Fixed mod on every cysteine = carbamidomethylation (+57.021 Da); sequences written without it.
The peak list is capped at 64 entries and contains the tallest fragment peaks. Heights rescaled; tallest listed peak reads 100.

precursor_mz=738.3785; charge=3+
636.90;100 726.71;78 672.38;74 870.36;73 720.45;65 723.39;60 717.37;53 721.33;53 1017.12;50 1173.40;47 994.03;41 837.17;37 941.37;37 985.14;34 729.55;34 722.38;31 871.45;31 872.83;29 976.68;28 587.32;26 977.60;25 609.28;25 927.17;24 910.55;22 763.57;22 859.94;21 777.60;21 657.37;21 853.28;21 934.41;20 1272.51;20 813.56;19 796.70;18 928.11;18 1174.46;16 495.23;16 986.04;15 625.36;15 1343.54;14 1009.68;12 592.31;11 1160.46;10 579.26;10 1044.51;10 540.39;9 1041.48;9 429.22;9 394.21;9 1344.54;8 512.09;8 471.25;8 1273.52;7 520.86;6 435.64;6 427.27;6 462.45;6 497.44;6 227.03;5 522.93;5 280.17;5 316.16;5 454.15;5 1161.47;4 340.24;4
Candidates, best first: {"LLLEAM[Oxidation]DELEVAFNNTNVR[Label:13C(6)]": "99%"}
PTMs: oxidation on M6 and a heavy SILAC label on R19 | Molecular formula: C89[13C]6H155N25O33S | Precursor error: -0.2 ppm | Protein match: Acetyl-CoA carboxylase 1 (ACACA, Q13085) | Protein positions: 1449-1467 | Species: Homo sapiens
Peak annotations: 227.03 b2; 280.17 y2; 340.24 b3; 394.21 y3; 435.64 y7++; 471.25 y8++; 495.23 y4; 520.86 y9++; 522.93 b9++; 540.39 b5; 587.32 b10++; 592.31 y5-NH3; 609.28 y5; 636.90 b11++; 672.38 b12++; 723.39 y6; 837.17 y14++; 853.28 y7-NH3; 859.94 b15++; 870.36 y7; 871.45 y7 iso1; 872.83 y15++; 910.55 b16++; 941.37 y8; 994.03 y17++; 1017.12 b18++; 1041.48 y18-H2O++; 1044.51 b9; 1173.40 b10; 1174.46 b10 iso1; 1272.51 b11; 1273.52 b11 iso1; 1343.54 b12; 1344.54 b12 iso1

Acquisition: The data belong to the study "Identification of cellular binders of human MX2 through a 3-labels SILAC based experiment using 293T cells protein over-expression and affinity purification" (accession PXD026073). Origin (species): Homo sapiens. Experimental condition: strain: 293T; material: cell lysate; extract: streptavidin affinity purification. Peptides were generated by digestion with trypsin. Instrument | LTQ Orbitrap Velos. Fragment tolerance: 0.5 m/z.